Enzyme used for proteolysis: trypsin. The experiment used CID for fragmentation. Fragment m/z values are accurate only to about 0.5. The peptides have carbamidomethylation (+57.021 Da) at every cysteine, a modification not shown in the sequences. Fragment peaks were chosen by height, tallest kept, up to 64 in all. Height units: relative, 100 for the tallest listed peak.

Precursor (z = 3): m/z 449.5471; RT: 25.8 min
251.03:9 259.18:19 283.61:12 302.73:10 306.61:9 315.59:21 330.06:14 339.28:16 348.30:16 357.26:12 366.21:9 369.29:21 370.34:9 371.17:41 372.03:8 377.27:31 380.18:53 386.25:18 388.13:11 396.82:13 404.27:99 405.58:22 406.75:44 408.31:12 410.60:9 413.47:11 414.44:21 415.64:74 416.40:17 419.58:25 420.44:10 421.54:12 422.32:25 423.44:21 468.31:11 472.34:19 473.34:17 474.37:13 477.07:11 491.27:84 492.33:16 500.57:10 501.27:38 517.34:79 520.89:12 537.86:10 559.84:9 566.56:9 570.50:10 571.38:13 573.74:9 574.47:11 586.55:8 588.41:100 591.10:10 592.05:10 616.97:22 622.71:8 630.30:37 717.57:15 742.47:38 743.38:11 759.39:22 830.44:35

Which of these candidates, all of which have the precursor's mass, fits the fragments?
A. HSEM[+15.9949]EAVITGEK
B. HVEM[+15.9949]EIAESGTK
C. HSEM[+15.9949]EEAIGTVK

Choice C (HSEM[+15.9949]EEAIGTVK). Compare the matched b and y ions: 6 for A, 5 for B and 16 for C.

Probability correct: 0.99
Fragment ions:
ion	m/z
b(6)-H2O^2+	371.17
b(6)^2+	380.18
y(4)	404.27
b(7)-H2O^2+	406.75
b(7)^2+	415.64
b(8)^2+	472.34
b(4)	501.27
y(5)	517.34
y(6)	588.41
b(5)	630.30
y(7)	717.57
b(6)	759.39
b(7)	830.44